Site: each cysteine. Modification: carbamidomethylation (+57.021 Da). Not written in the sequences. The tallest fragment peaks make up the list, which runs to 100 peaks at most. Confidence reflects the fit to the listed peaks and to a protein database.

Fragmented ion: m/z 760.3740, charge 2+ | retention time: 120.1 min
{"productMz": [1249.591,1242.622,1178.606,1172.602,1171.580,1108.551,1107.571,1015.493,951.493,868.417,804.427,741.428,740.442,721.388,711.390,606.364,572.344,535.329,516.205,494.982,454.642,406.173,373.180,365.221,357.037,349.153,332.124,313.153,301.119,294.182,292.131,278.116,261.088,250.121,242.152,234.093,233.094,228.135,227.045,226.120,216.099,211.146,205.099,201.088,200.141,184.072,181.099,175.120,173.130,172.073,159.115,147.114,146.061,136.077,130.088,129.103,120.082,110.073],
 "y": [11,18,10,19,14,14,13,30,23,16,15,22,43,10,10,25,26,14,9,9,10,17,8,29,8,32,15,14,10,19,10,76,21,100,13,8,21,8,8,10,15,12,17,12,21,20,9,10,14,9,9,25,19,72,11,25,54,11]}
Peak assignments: 120.08 [F immonium]; 129.10 [y1-18]; 130.09 [y1-17]; 136.08 [Y immonium]; 147.11 [y1]; 228.14 [int. AGV]; 242.15 [int. AGL]; 250.12 [a2]; 261.09 [b2-17]; 278.12 [b2]; 292.13 [int. YAG]; 294.18 [y2]; 332.12 [b3-17]; 349.15 [b3]; 365.22 [y3]; 406.17 [b4]; 535.33 [y5]; 606.36 [y6]; 721.39 [y7]; 804.43 [y8-64]; 868.42 [y8]; 951.49 [y9-64]; 1015.49 [y9]; 1171.58 [y11]; 1242.62 [y12]
Rank 1: NYAGVFM[Oxidation]DAGLAFK
Estimated confidence: confident
Competing matches: -
PTMs: oxidation on M7
Chemical formula: C70H102N16O20S
Monoisotopic mass: 1518.7177 Da
Precursor error: +10.4 ppm
Intensity explained: 60%
From protein: Complement C3 (C3, P01027)
Species: Mus musculus
Stretches of unproven order: N1-Y2, G10-L11

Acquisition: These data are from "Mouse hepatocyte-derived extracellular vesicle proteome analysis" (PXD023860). The sample derives from Mus musculus. Sample details: strain: AML12; material: extracellular vesicles from hepatocyte conditioned medium; genotype: wild type; medium: serum-free medium; time: 48 h conditioning; extract: ultracentrifugation EV pellet. Protease used: trypsin. Measured on Q Exactive.